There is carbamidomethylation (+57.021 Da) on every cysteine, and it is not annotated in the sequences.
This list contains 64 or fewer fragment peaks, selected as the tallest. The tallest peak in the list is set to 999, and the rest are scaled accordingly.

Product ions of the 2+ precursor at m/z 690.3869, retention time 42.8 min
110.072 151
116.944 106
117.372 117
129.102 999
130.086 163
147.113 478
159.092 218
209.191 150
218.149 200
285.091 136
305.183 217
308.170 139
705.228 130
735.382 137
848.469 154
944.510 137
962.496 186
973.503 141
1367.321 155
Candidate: PPQLQNGLNLSAK (99%)
Mods: none; Formula: C60H102N18O19; Mass error: +1.7 ppm; Intensity explained: 65%; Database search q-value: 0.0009; From protein: Phosphoenolpyruvate carboxykinase, cytosolic [GTP] (PCK1, P35558); Location: 2-14; Species: Homo sapiens; Stretches of unproven order: P1-L4, Q5-G7
Fragment assignments: 147.11 -> y1; 218.15 -> y2; 305.18 -> y3; 944.51 -> y9; 735.38 -> b7; 848.47 -> b8; 962.50 -> b9; 129.10 -> y1-H2O; 130.09 -> y1-NH3

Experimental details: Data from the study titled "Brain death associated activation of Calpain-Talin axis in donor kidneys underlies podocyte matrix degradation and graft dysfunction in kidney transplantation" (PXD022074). Sample from Homo sapiens. The digest was prepared with trypsin. The mass spectrometer was Q Exactive HF.